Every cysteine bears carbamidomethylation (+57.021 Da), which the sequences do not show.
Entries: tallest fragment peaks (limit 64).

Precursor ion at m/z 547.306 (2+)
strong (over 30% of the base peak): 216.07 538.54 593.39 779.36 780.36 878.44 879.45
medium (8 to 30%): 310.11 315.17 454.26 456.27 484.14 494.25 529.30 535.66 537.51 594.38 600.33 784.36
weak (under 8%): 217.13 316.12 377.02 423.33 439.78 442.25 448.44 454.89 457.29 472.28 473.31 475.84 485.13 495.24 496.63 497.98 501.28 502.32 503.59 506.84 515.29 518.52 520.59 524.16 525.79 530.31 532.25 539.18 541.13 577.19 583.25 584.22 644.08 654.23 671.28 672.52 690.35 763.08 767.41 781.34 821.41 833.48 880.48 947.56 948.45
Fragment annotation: 216.07 (b_2), 310.11 (y_2), 315.17 (b_3), 423.33 (y_3), 484.14 (b_4-NH3), 494.25 (y_4), 495.24 (y_4 isotope), 501.28 (b_4), 538.54 (p-H2O^2), 583.25 (b_5-NH3), 593.39 (y_5), 594.38 (y_5 isotope), 600.33 (b_5), 654.23 (b_6-NH3), 671.28 (b_6), 767.41 (b_7-NH3), 779.36 (y_6), 780.36 (y_6 isotope), 784.36 (b_7), 878.44 (y_7), 879.45 (y_7 isotope), 947.56 (b_8), 948.45 (b_8 isotope)
Peptide: TNVWVALYK (prob. 99%)
Calculated monoisotopic mass: 1092.5968 Da
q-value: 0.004
From protein: Collagen alpha-2(VIII) chain (COL8A2, P25067)
Protein's organism: Homo sapiens
Order taken from the database: T1-N2

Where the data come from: Taxon: Homo sapiens. The study compares the proteome of epiretinal membranes from patients with idiopathic epiretinal membrane against the inner limiting membrane from patients with idiopathic macular hole, using label-free nLC-MS/MS. Sample conditions: material: epiretinal membrane; clinical group: idiopathic epiretinal membrane. Enzyme: trypsin. MS2 spectra: CID, acquired on Orbitrap Fusion. Low-resolution MS/MS; allow 0.5 m/z on fragment masses.